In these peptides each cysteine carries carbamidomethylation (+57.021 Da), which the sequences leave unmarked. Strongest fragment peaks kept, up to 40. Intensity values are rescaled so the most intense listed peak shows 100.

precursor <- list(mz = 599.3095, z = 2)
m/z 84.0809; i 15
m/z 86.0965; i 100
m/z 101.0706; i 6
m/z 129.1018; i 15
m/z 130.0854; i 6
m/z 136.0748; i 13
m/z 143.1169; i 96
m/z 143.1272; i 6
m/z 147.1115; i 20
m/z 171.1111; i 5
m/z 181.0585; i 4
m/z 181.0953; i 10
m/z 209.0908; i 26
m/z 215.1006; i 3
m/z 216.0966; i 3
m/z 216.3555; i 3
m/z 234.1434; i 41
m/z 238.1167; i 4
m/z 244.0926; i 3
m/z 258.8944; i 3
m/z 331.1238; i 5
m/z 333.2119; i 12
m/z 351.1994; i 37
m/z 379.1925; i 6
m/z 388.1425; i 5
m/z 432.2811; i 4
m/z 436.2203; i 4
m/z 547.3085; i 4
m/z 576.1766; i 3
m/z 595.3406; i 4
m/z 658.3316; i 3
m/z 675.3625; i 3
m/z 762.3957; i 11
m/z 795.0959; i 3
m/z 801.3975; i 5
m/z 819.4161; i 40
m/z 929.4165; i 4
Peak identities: 147.1115 -> y1 +K, 234.1434 -> y2 +S, 333.2119 -> y3 +V, 432.2811 -> y4 +V, 547.3085 -> y5 +D, 675.3625 -> y6 +Q, 762.3957 -> y7 +S, 819.4161 -> y8 +G, 209.0908 -> b2 +[Gln->pyro-Glu]-QP, 379.1925 -> b4 +GL, 436.2203 -> b5 +G, 129.1018 -> y1-H2O, 130.0854 -> y1-NH3, 658.3316 -> y6-NH3, 801.3975 -> y8-H2O, 181.0953 -> a2, 238.1167 -> a3, 351.1994 -> a4, 143.1169 -> internal-GL-CO, 171.1111 -> internal-GL, 215.1006 -> internal-DV, 216.0966 -> internal-SQ, 244.0926 -> internal-QD, 331.1238 -> internal-SQD, 388.1425 -> internal-GSQD, 84.0809 -> immonium K-NH3, 86.0965 -> immonium L/I, 101.0706 -> immonium Q
Best candidate: [Gln->pyro-Glu]-QPGLGSQDVVSK (99%)
Calculated mass: 1196.6037 Da
Matched intensity: 92%
Protein match: Myosin light chain kinase, smooth muscle (MYLK, Q15746)
Taxon: Homo sapiens
Neutral mass: 1196.604 Da

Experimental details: The sample analysed here came from Homo sapiens. Recorded for this sample: material: ectopic endometriotic stromal cells; method: SILAC spike-in standard, Q Exactive LC-MS/MS. Proteins were proteolysed with trypsin. Fragmentation method: HCD.